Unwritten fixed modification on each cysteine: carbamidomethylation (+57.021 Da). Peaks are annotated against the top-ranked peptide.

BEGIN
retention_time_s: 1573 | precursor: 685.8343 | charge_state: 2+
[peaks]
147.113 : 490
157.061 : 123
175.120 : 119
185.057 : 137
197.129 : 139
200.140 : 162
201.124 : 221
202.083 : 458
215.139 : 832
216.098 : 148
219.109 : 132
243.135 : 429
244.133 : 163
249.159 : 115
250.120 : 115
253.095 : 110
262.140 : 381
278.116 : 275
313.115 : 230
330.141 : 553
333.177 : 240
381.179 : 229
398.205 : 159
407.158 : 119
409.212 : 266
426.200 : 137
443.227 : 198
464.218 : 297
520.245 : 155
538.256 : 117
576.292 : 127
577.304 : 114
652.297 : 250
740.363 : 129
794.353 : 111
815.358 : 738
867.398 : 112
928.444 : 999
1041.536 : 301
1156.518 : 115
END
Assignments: y1 (147.113), b2-NH3 (185.057), b2 (202.083), y2-H2O (244.133), int(YN-CO) (250.120), y2 (262.140), int(YN) (278.116), b3-NH3 (313.115), b3 (330.141), int(YNE) (407.158), y3 (409.212), b4-NH3 (426.200), b4 (443.227), y4-H2O (520.245), y4 (538.256), y9-H2O^2 (576.292), y5 (652.297), y6 (815.358), y7 (928.444), y8 (1041.536)
Proposed sequence: SNQIIYNEFDK 99%
Calculated mass: 1369.6514 Da
Cleavages seen: 9 of 10
Measured neutral mass: 1369.654 Da
Order not fixed by the main ion series: S1-N2

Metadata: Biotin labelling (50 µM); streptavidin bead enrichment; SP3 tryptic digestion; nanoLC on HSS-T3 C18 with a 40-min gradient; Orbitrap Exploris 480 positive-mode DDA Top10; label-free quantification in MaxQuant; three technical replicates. The sample was digested using trypsin. Spectra were acquired by HCD fragmentation.